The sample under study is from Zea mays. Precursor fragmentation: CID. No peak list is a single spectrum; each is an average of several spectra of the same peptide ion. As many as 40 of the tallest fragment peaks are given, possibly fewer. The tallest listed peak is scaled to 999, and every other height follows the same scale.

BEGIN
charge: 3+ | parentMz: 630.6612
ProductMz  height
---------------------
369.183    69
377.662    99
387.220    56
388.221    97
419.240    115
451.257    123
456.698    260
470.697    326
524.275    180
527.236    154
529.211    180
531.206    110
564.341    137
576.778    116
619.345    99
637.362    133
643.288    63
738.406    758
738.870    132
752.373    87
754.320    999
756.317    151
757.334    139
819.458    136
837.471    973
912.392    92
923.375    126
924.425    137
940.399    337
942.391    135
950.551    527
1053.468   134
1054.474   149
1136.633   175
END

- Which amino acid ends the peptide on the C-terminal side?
  Leucine or isoleucine, L/I.

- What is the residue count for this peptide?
  It has 16 residues.

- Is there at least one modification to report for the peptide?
  Yes. The peptide carries the following: carbamidomethylation on C4.

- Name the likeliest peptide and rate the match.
  RPDC[+57.0215]PQWLVTLHPASL, probability 99%

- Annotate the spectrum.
  369.183 (b3); 377.662 (b6²⁺); 387.220 (y4); 419.240 (y8²⁺); 451.257 (int VTLH); 470.697 (b7²⁺); 524.275 (y5); 527.236 (b8²⁺); 529.211 (b4); 576.778 (b9²⁺); 619.345 (y6-H2O); 637.362 (y6); 738.406 (y7); 752.373 (b12²⁺); 754.320 (b6); 819.458 (y8-H2O); 837.471 (y8); 912.392 (a7); 923.375 (b7-NH3); 940.399 (b7); 950.551 (y9); 1053.468 (b8); 1054.474 (b8+i); 1136.633 (y10)